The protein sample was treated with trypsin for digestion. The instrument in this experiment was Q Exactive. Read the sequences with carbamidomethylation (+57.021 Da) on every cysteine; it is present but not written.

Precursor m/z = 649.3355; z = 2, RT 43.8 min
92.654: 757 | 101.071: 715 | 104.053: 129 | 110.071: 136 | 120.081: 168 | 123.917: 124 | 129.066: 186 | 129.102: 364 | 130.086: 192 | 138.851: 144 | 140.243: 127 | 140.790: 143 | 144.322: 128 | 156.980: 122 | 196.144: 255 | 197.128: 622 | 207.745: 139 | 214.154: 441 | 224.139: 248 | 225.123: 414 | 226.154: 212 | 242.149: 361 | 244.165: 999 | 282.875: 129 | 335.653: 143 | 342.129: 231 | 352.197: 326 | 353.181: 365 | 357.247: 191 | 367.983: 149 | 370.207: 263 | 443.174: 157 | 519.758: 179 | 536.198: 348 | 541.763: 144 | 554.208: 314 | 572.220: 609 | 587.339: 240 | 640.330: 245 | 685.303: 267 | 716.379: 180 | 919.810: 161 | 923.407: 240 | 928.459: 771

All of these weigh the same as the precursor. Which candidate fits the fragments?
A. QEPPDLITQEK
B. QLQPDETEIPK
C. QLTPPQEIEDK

B, namely QLQPDETEIPK. The number of matched b and y ions is 0 for A, 7 for B and 1 for C.

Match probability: 0.99
Interpreted peaks: y2+ = 244.165, y3+ = 357.247, y5+ = 587.339, y6+ = 716.379, y8+ = 928.459, b2+ = 242.149, b3+ = 370.207, y1-H2O+ = 129.102, y1-NH3+ = 130.086, y2-H2O+ = 226.154, y9-H2O++ = 519.758, b2-H2O+ = 224.139, b2-NH3+ = 225.123, b3-H2O+ = 352.197, b3-NH3+ = 353.181, b8-H2O+ = 923.407, a1+ = 101.071, a2+ = 214.154, prec-H2O++ = 640.330, int. PDE = 342.129, int. PDET = 443.174, int. PDETE = 572.220, int. PDETEI = 685.303